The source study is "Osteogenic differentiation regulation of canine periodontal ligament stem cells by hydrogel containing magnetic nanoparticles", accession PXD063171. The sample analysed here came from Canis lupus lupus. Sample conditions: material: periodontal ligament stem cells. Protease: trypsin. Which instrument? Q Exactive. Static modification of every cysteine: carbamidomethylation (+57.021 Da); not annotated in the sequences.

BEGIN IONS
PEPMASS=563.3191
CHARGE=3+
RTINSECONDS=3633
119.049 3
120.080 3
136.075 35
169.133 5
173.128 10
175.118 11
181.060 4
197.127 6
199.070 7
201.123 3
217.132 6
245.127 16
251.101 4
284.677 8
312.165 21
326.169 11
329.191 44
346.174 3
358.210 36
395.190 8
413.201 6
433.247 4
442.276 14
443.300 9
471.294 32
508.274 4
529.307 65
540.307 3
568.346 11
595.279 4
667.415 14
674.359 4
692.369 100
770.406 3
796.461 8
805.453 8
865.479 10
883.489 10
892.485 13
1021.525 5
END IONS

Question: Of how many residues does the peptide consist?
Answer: Its length is 15 residues.

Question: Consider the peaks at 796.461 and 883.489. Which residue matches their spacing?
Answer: The gap equals 87.028 and corresponds to serine (S), which has a residue mass of 87.032.

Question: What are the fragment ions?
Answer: 120.08 immonium F, 136.08 immonium Y, 169.13 PV-28 internal, 173.13 SI-28 internal, 175.12 y1, 197.13 PV internal, 201.12 SI internal, 217.13 a2, 245.13 b2, 251.10 YS internal, 312.17 y3-17, 326.17 PVE internal, 329.19 y3, 358.21 b3, 413.20 PVES internal, 442.28 y4, 443.30 a4, 471.29 b4, 529.31 y5, 568.35 b5, 667.42 b6, 674.36 y6-18, 692.37 y6, 796.46 b7, 805.45 y7, 865.48 b8-18, 883.49 b8, 892.49 y8, 1021.53 y9

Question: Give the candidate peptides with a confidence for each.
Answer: PFLLPVESIYSIPGR
Reliability: 99%